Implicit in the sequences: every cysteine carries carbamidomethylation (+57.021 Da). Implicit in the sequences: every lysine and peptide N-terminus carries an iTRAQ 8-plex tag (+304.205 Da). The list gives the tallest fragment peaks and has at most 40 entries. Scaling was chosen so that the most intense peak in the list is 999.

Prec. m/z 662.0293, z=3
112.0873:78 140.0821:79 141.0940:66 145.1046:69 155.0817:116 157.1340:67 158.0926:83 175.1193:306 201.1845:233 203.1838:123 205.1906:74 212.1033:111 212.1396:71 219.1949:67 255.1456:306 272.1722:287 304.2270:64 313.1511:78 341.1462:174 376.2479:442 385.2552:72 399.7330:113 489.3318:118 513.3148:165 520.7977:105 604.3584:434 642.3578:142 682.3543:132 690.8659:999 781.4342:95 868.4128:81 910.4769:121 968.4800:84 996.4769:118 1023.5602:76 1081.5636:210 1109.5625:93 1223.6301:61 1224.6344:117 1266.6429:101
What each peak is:
112.0873,R-NH3 immonium
155.0817,internal PG
158.0926,y1-NH3
175.1193,y1
212.1033,internal PGG
255.1456,y2-NH3
272.1722,y2
341.1462,internal PGGE
376.2479,b1
385.2552,y3
399.7330,y6^2+
489.3318,b2
513.3148,y4
520.7977,y8^2+
604.3584,b3
642.3578,y5
682.3543,y12-NH3^2+
690.8659,y12^2+
781.4342,y6-NH3
910.4769,y7-NH3
1023.5602,y8-NH3
1266.6429,y11-NH3
Candidate: ALDPGGELEREQLPR
Conf.: 99%
Close rivals: none in contention
Calculated mass: 1983.0692 Da
Bond coverage: 10 of 14
Order not fixed by the main ion series: P4-E7, L8-E9

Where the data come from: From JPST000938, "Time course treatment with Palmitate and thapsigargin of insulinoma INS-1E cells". The sample was taken from Rattus rattus. The sample: material: INS-1E insulinoma cells; strain: INS-1E. Peptides were generated by digestion with trypsin. Recorded with HCD fragmentation (instrument: LTQ Orbitrap Velos).